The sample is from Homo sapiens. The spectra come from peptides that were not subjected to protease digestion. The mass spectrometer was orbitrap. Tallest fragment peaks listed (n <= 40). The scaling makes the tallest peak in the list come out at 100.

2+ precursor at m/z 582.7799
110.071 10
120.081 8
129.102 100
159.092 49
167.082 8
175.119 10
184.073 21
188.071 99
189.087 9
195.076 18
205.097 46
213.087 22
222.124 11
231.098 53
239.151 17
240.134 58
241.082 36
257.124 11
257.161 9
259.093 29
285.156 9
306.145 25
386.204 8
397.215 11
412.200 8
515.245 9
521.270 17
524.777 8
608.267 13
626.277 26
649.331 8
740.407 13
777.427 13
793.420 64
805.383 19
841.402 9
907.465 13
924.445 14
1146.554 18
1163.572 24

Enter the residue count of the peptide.
9 residues.

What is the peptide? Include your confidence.
#1 EEEKQKSTW	0.99

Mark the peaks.
159.092 (W immonium), 205.097 (y1), 231.098 (a2), 241.082 (b2-H2O), 259.093 (b2), 306.145 (y2), 386.204 (int. EKQ), 515.245 (int. EEKQ), 521.270 (y4), 626.277 (b5-H2O), 649.331 (y5), 777.427 (y6), 841.402 (b7-H2O)